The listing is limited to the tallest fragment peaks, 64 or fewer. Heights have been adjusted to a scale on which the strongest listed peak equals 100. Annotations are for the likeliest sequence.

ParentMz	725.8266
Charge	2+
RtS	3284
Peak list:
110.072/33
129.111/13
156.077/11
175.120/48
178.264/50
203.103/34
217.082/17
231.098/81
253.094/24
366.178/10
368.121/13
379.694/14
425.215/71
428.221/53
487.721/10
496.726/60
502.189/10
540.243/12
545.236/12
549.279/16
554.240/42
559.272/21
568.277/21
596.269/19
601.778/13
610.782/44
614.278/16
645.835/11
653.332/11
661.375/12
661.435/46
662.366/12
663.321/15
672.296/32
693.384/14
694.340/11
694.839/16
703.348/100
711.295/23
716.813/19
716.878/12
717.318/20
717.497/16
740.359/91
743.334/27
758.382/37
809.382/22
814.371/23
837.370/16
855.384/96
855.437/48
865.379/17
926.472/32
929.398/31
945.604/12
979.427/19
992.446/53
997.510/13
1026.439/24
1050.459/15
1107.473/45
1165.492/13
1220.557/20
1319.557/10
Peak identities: y1 = 175.120; y3 = 425.215; y4 = 540.243; y5 = 653.332; y6 = 740.359; y7 = 855.384; y8 = 992.446; y8(2+) = 496.726; y9 = 1107.473; y9(2+) = 554.240; y10 = 1220.557; y10(2+) = 610.782; b2 = 231.098; b5 = 596.269; b6 = 711.295; b9 = 1026.439; y7-18 = 837.370; y8-18(2+) = 487.721; y9-18(2+) = 545.236; y10-18(2+) = 601.778; a2 = 203.103; a5 = 568.277; prec-17(2+) = 717.318; internal DH = 253.094; internal IDH = 366.178; internal DHN[Deamidated] = 368.121; imm. H = 110.072
Candidate sequences:
  TEIDHN[Deamidated]SIDYSR: 99%
Formula: C60H91N17O25 | Calculated mass: 1449.6372 Da | Error: +1.0 ppm | Explained intensity: 53% | Bonds covered: 9 of 11 | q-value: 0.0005 | Order taken from the database: T1-E2, Y10-S11

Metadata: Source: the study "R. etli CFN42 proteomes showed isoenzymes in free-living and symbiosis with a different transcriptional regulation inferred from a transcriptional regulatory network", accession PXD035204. The biological material was derived from Rhizobium etli CFN 42. Sample conditions: strain: CFN42; material: free-living cells; setting: free-living culture; time: 6 h growth; medium: minimal medium with ammonium chloride and succinate. The peptides come from proteins digested with trypsin. Data were collected with HCD fragmentation on LTQ.